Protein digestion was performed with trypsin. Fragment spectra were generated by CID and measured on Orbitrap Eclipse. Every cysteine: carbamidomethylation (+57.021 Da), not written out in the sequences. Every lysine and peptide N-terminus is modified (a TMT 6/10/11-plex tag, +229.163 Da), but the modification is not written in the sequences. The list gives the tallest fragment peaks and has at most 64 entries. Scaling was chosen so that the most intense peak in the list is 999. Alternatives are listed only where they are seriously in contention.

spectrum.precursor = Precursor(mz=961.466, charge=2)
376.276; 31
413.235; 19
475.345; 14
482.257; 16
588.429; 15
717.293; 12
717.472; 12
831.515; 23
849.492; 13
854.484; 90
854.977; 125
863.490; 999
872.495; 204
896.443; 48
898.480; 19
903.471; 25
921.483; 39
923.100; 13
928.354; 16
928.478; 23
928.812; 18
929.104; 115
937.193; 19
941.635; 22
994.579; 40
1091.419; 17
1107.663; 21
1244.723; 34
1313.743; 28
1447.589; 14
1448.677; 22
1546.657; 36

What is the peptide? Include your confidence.
NS[+79.9663]S[+79.9663]HLYNEIVK
Assignment confidence: secure, 99%
Alternative assignments: n/a

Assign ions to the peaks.
y6: 994.579
b10: 1546.657
y8: 1244.723
y1: 376.276
y9-H3PO4: 1313.743
y5: 831.515
b10-H3PO4: 1448.677
y7: 1107.663
b2-H3PO4: 413.235
b6: 1091.419
b5: 928.354
y3: 588.429
b9: 1447.589
y2: 475.345
b4-H3PO4: 717.293
y4: 717.472

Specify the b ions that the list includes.
b5, b6, b9 and b10.

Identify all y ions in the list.
y1, y2, y3, y4, y5, y6, y7 and y8.